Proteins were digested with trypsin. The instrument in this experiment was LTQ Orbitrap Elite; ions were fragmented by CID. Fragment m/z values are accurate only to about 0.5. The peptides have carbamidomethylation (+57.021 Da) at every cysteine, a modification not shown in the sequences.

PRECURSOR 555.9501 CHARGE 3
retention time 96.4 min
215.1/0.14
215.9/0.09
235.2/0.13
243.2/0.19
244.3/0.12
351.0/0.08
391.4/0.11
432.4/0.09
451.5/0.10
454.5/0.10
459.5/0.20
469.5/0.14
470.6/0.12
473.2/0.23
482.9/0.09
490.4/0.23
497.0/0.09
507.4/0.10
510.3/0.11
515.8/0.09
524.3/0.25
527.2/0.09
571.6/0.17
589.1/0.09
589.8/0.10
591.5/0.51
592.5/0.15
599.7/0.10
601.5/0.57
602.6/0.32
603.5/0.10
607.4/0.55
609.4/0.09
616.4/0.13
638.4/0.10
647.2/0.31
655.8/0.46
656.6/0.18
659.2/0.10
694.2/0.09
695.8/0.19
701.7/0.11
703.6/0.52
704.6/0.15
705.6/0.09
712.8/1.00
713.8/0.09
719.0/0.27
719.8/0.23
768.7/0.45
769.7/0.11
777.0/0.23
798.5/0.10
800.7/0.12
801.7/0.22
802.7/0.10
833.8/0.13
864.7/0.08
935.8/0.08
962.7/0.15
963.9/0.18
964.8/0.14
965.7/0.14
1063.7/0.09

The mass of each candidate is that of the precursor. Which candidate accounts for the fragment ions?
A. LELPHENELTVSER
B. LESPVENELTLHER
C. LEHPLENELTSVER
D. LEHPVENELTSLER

(A)

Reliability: 0.99
Peak identities: 712.8 = y12++, 607.4 = y10++, 703.6 = y12-H2O++, 591.5 = y5+, 655.8 = y11++, 777.0 = y13++, 490.4 = y4+, 243.2 = b2+, 962.7 = b8+, 592.5 = y5+ isotope, 391.4 = y3+, 638.4 = b11++, 589.1 = b10++